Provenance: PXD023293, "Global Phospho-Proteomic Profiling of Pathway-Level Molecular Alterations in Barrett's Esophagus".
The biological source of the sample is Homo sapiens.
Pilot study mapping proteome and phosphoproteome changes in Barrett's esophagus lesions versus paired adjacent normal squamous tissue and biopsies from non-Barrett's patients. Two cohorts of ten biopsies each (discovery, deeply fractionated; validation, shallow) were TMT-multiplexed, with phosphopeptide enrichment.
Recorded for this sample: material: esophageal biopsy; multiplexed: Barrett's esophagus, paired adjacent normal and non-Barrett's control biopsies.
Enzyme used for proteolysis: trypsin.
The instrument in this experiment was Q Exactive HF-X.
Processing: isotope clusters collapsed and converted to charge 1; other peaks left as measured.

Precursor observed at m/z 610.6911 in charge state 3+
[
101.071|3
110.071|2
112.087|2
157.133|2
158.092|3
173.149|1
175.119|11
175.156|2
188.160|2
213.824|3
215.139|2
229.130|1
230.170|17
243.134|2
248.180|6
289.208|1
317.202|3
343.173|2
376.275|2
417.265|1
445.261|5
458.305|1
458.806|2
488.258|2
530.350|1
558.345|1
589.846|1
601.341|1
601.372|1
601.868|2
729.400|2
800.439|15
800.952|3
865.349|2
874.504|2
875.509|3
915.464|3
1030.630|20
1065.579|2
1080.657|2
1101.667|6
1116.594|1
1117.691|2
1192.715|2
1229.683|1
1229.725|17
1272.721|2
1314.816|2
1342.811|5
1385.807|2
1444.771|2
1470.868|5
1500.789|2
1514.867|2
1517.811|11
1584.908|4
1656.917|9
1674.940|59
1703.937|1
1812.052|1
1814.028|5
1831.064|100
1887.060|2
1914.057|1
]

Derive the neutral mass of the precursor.
The expression (m/z − 1.00728) × 3 evaluates to 1829.051 Da.

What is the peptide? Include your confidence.
(tmt)-SQIK(tmt)DAQLQNAR [0.99]

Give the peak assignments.
101.071 [imm. Q], 112.087 [imm. R-NH3], 158.092 [y1-NH3], 175.119 [y1], 229.130 [y2-NH3], 230.170 [tag ion], 289.208 [a1], 317.202 [b1], 343.173 [y3-NH3], 417.265 [a2], 445.261 [b2], 458.305 [b4++], 488.258 [y4], 530.350 [a3], 558.345 [b3], 601.341 [y5], 729.400 [y6], 800.439 [y7], 915.464 [y8], 1030.630 [b5], 1101.667 [b6], 1229.725 [b7], 1272.721 [y9], 1314.816 [a8], 1342.811 [b8], 1385.807 [y10], 1470.868 [b9], 1584.908 [b10]